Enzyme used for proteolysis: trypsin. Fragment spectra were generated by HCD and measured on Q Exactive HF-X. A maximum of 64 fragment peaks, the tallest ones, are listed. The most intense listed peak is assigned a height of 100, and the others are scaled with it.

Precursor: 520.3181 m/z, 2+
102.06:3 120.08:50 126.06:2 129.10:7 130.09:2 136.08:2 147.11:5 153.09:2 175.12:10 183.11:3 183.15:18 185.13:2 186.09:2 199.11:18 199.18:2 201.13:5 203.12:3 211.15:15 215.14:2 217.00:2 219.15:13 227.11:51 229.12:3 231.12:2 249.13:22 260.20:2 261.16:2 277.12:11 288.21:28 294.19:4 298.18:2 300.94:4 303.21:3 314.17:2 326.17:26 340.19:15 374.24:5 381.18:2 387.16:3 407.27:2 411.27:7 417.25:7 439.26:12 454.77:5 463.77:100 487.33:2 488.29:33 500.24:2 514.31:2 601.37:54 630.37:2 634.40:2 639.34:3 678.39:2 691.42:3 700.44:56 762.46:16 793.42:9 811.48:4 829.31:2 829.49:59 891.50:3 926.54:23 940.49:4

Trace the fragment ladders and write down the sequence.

For precursor m/z 520.3181 and charge 2+: neutral mass 1038.622 Da.

Reading the y ions from the C-terminus, with water plus a proton (19.018) as the start:
y1 175.12: +156.10 = R
y2 288.21: +113.09 = L/I
y3 417.25: +129.04 = E
y4 488.29: +71.04 = A
y5 601.37: +113.08 = L/I
y6 700.44: +99.07 = V
y7 829.49: +129.05 = E
y8 926.54: +97.05 = P
What remains between the final y ion and the whole peptide (MH+)? 113.09 = L/I

b ions read from the N-terminal end; the starting point is a proton (1.007):
b2 211.15: +210.14 = a gap that could be L/I + P
b3 340.19: +129.04 = E
b4 439.26: +99.07 = V

So the match is LPEVLAELR, and its mass works out to 1038.607 Da. The masses do not tell L from I, so that choice is not read from the ladders.

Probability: 99%
Fragment ions: y1 +R = 175.12; y2 +L = 288.21; y3 +E = 417.25; y4 +A = 488.29; y5 +L = 601.37; y6 +V = 700.44; y7 +E = 829.49; y8 +P = 926.54; y8++ = 463.77; b2 +LP = 211.15; b3 +E = 340.19; b4 +V = 439.26; y7-H2O = 811.48; y8-H2O++ = 454.77; a2 = 183.15; a4 = 411.27; int. LA = 185.13; int. PE-CO = 199.11; int. EV-CO = 201.13; int. PE = 227.11; int. EV = 229.12; int. LAE = 314.17; int. PEV = 326.17; int. PEVLAE = 639.34; Imm-E = 102.06